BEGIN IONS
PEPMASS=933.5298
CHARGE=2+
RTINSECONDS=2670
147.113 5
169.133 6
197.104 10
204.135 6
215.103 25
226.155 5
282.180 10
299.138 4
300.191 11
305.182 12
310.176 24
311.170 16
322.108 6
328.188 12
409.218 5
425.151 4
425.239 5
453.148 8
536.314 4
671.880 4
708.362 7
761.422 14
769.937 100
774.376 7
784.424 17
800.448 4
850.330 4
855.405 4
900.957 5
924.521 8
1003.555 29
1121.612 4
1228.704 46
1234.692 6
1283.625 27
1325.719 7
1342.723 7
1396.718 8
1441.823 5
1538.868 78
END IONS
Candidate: (ac)-ATIPVNPKPFLNNLTGK
Posterior probability: 0.99
Modifications: acetylation on the N-terminus
Chemical formula: C86H140N22O24
Calculated monoisotopic mass: 1865.0411 Da
Precursor mass error: +2.1 ppm
Bonds covered: 9 of 16
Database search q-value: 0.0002
From protein: Probable small nuclear ribonucleoprotein F (At4g30220, Q9SUM2)
Location: 2-18
Protein's organism: Arabidopsis thaliana
Measured neutral mass: 1865.045 Da
Order not fixed by the main ion series: A1-T2, P7-K8, P9-L14
Ions assigned:
ion	m/z
y1+	147.11
y2+	204.14
y3+	305.18
y9+	1003.56
y11+	1228.70
y12++	671.88
y13+	1441.82
y14+	1538.87
y14++	769.94
b2+	215.10
b3+	328.19
b4+	425.24
y12-NH3+	1325.72
y14-NH3++	761.42
b3-H2O+	310.18
a3+	300.19
prec-H2O++	924.52
internal-PK	226.16
internal-PVN	311.17

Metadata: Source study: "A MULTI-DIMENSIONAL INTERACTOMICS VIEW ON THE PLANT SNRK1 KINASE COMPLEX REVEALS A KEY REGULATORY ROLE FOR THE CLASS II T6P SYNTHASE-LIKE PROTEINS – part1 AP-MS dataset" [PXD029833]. Species of origin: Arabidopsis thaliana. The protease used was trypsin.